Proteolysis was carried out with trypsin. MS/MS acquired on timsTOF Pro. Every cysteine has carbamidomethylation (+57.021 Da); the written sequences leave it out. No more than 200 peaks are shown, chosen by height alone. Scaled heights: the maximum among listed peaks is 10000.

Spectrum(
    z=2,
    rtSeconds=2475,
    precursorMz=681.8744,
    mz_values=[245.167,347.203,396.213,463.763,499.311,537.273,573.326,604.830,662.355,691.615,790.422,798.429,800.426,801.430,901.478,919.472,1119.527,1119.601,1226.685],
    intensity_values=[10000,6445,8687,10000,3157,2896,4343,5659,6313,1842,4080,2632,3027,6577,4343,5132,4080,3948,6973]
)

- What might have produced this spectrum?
  FAFAKPQEVTPK (confidence 99%)

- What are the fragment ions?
  * 573.33 = y5
* 798.43 = y7
* 463.76 = y8²⁺
* 662.36 = b6
* 790.42 = b7
* 919.47 = b8
* 1119.60 = b10

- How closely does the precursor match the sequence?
  Against the calculated m/z of 681.8744, the error is -0.1 ppm.